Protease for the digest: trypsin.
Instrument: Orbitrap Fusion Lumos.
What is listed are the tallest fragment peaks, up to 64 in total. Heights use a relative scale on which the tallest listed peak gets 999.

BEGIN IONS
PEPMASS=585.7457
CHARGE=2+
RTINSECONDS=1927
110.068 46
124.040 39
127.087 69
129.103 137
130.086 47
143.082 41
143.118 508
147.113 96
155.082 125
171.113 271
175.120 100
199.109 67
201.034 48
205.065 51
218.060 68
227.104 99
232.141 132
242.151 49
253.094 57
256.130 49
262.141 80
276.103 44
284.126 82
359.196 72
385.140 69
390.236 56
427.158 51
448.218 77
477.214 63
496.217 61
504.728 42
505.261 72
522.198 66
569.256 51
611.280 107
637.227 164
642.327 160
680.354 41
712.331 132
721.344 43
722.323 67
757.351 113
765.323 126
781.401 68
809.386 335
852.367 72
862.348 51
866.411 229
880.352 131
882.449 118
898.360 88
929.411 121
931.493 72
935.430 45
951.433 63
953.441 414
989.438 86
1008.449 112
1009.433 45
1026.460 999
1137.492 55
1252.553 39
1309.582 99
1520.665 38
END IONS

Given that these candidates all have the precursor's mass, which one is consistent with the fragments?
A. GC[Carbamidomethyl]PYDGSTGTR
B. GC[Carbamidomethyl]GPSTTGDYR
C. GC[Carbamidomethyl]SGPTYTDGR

Best fit: C

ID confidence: 99%
Interpreted peaks: 175.120 [y1 +R], 232.141 [y2 +G], 448.218 [y4 +TD], 611.280 [y5 +Y], 712.331 [y6 +T], 809.386 [y7 +P], 866.411 [y8 +G], 953.441 [y9 +S], 477.214 [y9++], 218.060 [b2 +GC[Carbamidomethyl]], 935.430 [y9-H2O], 256.130 [GPT internal]